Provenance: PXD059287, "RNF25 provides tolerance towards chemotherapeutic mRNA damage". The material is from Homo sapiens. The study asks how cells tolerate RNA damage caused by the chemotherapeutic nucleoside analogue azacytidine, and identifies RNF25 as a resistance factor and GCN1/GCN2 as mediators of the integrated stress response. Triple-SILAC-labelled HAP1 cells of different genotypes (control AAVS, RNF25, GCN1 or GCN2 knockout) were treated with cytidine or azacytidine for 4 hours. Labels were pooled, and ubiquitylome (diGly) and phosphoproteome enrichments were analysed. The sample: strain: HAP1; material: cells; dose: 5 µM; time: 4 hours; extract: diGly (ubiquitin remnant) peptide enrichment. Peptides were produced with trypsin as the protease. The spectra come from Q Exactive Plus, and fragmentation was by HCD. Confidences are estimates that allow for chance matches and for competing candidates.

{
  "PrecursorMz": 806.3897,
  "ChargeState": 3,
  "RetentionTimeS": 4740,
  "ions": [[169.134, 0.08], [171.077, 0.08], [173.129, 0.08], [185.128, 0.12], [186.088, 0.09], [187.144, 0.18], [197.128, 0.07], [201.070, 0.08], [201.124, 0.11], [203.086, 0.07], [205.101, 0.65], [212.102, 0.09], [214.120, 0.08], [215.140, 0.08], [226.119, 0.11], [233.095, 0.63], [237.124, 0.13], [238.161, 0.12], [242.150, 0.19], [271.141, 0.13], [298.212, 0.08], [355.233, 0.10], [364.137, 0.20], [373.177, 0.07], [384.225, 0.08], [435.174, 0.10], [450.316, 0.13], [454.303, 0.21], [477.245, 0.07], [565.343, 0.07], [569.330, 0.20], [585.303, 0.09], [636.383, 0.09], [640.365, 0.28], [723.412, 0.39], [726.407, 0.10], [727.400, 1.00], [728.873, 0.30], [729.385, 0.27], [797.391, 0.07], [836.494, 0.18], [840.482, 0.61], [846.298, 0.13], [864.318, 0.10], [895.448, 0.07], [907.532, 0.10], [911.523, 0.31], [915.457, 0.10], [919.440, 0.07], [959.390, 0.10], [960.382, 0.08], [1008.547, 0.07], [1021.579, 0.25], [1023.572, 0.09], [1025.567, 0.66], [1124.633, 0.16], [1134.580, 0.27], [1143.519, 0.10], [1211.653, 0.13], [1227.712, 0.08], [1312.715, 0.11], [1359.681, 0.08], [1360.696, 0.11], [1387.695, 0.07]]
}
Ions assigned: 185.13: y1; 242.15: y2; 355.23: y3; 454.30: y4; 569.33: y5; 640.37: y6; 727.40: y7; 840.48: y8; 911.52: y9; 1025.57: y10; 1124.63: y11; 1211.65: y12; 1312.72: y13; 233.10: b2; 364.14: b3; 435.17: b4; 864.32: b8; 1008.55: y10-NH3; 846.30: b8-H2O; 959.39: b9-H2O; 205.10: a2; 173.13: int(SI-CO); 186.09: int(NA); 201.12: int(SI); 203.09: int(MA); 214.12: int(VN)
Match: TMMAC[+125.0477]GGSIQTSVNALSADVLGR[+10.0083]
Conf.: 0.90
Protein match: T-complex protein 1 subunit eta (CCT7, Q99832)